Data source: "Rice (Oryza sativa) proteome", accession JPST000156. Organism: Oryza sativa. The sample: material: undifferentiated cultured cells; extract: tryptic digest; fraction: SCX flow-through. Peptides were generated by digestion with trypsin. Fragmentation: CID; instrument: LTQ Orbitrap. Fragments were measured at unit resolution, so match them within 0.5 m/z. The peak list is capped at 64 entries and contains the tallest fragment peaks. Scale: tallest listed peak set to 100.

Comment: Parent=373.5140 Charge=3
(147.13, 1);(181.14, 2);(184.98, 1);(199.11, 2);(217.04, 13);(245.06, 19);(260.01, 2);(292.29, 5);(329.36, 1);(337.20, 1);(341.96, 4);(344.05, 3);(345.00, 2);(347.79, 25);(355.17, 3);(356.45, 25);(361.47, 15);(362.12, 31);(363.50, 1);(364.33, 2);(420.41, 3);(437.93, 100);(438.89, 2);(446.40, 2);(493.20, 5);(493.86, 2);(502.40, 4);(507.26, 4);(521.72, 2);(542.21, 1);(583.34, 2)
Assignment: DEYQHWIK, probability 99%
Theoretical neutral mass: 1117.5193 Da
Precursor mass error: +0.8 ppm
Backbone bonds with an ion: 3 of 7
Residues the ladder does not order: Q4-K8
Fragment ions:
(147.13, 1) "n/a";(181.14, 2) "n/a";(184.98, 1) "n/a";(199.11, 2) "n/a";(217.04, 13) "a2";(245.06, 19) "b2";(260.01, 2) "n/a";(292.29, 5) "n/a";(329.36, 1) "n/a";(337.20, 1) "n/a";(341.96, 4) "n/a";(344.05, 3) "n/a";(345.00, 2) "n/a";(347.79, 25) "n/a";(355.17, 3) "n/a";(356.45, 25) "y5(2+)";(361.47, 15) "n/a";(362.12, 31) "n/a";(363.50, 1) "n/a";(364.33, 2) "n/a";(420.41, 3) "n/a";(437.93, 100) "y6(2+)";(438.89, 2) "n/a";(446.40, 2) "n/a";(493.20, 5) "y7-H2O(2+)";(493.86, 2) "n/a";(502.40, 4) "y7(2+)";(507.26, 4) "n/a";(521.72, 2) "n/a";(542.21, 1) "n/a";(583.34, 2) "n/a"